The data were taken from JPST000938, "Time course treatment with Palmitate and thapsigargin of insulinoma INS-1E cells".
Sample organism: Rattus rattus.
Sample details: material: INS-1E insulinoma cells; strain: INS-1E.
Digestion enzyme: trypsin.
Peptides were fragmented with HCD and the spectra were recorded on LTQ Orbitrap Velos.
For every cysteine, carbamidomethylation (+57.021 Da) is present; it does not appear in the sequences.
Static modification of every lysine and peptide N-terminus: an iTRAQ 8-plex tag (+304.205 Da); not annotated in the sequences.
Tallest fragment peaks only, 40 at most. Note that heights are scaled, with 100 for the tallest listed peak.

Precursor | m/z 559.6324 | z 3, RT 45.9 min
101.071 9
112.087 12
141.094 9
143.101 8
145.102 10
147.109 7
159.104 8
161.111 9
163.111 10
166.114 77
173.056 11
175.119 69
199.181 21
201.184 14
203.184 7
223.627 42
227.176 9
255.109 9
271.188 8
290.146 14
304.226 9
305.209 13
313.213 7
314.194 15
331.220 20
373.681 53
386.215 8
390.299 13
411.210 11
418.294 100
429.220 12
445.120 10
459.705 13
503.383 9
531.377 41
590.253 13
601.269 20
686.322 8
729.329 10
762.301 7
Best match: LLIDGDGAGDDRR
Confidence in the match: confident, 99%
Mods: only the fixed ones
Formula: C62[13C]7H117N22[15N]O25
Calculated mass: 1675.8796 Da
Precursor error: -2.5 ppm
Matched intensity: 75%
Backbone bonds with an ion: 7 of 12
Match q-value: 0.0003
Residues whose order the peaks leave open: I3-D4, G5-D6, G7-D10
Ion assignments: [(112.087, "imm. R-NH3"), (166.114, "y2++"), (173.056, "int. DG"), (175.119, "y1"), (199.181, "int. LI-CO"), (223.627, "y3++"), (227.176, "int. LI"), (305.209, "cleaved tag"), (313.213, "y2-H2O"), (314.194, "y2-NH3"), (331.220, "y2"), (373.681, "y7++"), (390.299, "a1"), (418.294, "b1"), (429.220, "y3-NH3"), (459.705, "y9++"), (503.383, "a2"), (531.377, "b2"), (601.269, "y5-NH3"), (729.329, "y7-NH3")]